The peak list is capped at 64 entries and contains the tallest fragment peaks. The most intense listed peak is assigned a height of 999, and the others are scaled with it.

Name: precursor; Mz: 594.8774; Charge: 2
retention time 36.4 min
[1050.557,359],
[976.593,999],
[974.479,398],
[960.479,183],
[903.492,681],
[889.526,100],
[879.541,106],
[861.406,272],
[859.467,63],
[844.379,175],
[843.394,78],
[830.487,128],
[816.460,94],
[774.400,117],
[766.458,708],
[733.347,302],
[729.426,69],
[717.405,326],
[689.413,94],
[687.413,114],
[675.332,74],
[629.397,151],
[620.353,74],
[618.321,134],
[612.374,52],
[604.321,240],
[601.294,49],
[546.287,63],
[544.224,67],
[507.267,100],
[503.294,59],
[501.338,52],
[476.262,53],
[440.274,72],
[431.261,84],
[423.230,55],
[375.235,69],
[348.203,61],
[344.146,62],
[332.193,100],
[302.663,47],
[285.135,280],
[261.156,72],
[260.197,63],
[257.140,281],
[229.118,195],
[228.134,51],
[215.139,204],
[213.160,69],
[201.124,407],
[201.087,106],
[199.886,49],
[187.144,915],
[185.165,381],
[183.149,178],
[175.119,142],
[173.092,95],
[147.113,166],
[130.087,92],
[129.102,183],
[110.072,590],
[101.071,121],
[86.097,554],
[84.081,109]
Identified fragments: 147.113 -> y1 +K; 260.197 -> y2 +L; 501.338 -> y4 +QI; 629.397 -> y5 +Q; 766.458 -> y6 +H; 879.541 -> y7 +L; 440.274 -> y7^2; 976.593 -> y8 +P; 213.160 -> b2 +VI; 129.102 -> y1-H2O; 130.087 -> y1-NH3; 612.374 -> y5-NH3; 185.165 -> a2; 348.203 -> internal PLH; 476.262 -> internal PLHQ; 507.267 -> internal LHQQ; 604.321 -> internal PLHQQ; 717.405 -> internal PLHQQI; 84.081 -> Imm-K-NH3; 86.097 -> Imm-L/I; 101.071 -> Imm-Q; 110.072 -> Imm-H
Top hit: VIPLHQQILK [very strong, 99%]
Theoretical neutral mass: 1187.7390 Da; Explained intensity: 42%; Cleavages seen: 7 of 9; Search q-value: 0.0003; Protein match: TRAP transporter solute receptor, DctP family (FUT82_00205, A0A0B7H2K0); Order not shown by the fragments: V1-I2, Q7-I8
Probable second peptide in the scan: TIAEVEDVANK/2 at m/z 594.81, with 215.139 -> b2; 261.156 -> y2; 332.193 -> y3; 431.261 -> y4; 546.287 -> y5; 675.332 -> y6; 774.400 -> y7; 974.479 -> y9

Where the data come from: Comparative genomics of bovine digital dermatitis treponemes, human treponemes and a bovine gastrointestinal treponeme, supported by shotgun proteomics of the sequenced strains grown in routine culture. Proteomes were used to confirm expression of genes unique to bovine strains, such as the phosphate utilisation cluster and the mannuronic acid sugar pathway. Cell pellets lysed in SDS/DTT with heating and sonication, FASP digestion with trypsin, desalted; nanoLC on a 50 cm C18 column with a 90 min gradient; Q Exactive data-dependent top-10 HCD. Enzyme used for proteolysis: trypsin. Data acquired on Q Exactive.